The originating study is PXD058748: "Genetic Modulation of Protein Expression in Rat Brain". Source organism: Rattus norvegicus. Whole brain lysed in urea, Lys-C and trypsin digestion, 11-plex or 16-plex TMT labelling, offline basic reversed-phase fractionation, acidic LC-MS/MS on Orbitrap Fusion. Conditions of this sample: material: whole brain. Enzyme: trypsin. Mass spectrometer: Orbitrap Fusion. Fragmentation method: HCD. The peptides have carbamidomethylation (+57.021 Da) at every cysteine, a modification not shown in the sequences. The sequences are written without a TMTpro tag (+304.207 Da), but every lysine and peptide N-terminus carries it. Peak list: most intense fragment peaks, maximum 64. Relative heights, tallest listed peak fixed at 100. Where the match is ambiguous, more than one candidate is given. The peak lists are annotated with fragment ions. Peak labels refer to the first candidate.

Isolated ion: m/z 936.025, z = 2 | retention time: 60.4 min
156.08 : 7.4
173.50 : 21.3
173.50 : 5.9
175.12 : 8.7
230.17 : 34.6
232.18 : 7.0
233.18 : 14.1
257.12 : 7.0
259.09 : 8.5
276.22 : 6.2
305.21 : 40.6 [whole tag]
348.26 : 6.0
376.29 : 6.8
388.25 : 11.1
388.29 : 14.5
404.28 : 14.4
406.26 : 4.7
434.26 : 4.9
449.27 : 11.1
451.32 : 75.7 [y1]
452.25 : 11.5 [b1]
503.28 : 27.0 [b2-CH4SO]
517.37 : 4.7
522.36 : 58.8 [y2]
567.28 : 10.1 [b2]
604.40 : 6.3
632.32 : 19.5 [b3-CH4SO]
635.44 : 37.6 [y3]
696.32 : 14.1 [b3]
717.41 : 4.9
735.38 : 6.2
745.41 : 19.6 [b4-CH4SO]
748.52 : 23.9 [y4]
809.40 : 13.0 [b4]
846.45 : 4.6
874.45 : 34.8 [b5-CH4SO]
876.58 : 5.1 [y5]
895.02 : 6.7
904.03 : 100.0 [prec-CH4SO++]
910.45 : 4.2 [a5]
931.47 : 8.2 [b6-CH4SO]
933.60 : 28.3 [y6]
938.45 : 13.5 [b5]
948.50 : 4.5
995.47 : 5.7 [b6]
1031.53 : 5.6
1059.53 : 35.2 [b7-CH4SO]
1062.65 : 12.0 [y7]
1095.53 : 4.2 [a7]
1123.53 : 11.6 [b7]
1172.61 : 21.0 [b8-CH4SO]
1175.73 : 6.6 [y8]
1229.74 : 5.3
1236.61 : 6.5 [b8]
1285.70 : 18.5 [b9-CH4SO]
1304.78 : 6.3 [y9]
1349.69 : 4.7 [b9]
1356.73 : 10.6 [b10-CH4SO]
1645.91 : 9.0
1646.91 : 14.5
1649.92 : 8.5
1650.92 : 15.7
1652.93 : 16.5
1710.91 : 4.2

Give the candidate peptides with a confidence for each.
M[Oxidation]DELEGQLLAK - 99%

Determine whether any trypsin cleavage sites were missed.
There are none.

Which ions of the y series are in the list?
y1, y2, y3, y4, y5, y6, y7, y8 and y9.

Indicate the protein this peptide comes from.
Neuronal pentraxin receptor (Nptxr, O35764), residues 229 to 239.

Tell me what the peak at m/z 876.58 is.
The peak at m/z 876.58 is assigned to y5, which represents the last 5 residues (QLLAK), charge 1+.